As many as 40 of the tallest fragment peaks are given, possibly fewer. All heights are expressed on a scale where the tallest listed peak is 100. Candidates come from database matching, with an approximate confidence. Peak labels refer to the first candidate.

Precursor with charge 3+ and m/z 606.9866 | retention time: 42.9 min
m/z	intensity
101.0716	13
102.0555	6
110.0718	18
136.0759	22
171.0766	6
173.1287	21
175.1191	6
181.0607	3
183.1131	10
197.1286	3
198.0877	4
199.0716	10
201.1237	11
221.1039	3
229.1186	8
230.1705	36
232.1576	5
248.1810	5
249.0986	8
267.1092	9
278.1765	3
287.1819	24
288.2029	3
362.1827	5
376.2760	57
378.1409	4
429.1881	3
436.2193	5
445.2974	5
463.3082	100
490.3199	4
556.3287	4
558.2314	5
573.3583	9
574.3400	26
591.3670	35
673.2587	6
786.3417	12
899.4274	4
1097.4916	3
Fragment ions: y1 at 376.2760 | y2 at 463.3082 | y2^2 at 232.1576 | y3 at 591.3670 | b2 at 229.1186 | b6 at 786.3417 | b7 at 899.4274 | y2-H2O at 445.2974 | y3-H2O at 573.3583 | y3-NH3 at 574.3400 | y3-H2O^2 at 287.1819 | b9-H2O at 1097.4916 | a2 at 201.1237 | HE-H2O internal at 249.0986 | HE internal at 267.1092 | YQH internal at 429.1881 | YQHE internal at 558.2314 | immonium Q at 101.0716 | immonium E at 102.0555 | immonium H at 110.0718 | immonium Y at 136.0759 | intact tag at 230.1705
Putative IDs:
- LDYQHEIESLQSK(tmt) (almost certain, 99%)
Precursor mass error: +1.0 ppm
Explained intensity: 80%
Cleavages seen: 6 of 12
Protein match: CAP-Gly domain-containing linker protein 1 (Clip1, Q922J3)
Position in protein: 621-633
Organism: Mus musculus

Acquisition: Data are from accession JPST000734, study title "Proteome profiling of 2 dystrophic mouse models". The sample analysed here came from Mus musculus. Experimental condition: strain: C57BL/6 background; material: tibialis anterior muscle; health: mixed: healthy and Duchenne muscular dystrophy models; time: 16 weeks of age; multiplexed genotypes: wild type, mdx, mdx52 (3 mice each); fraction: IEF fraction 55. Protease used: trypsin. MS instrument: Q Exactive | fragmentation: HCD.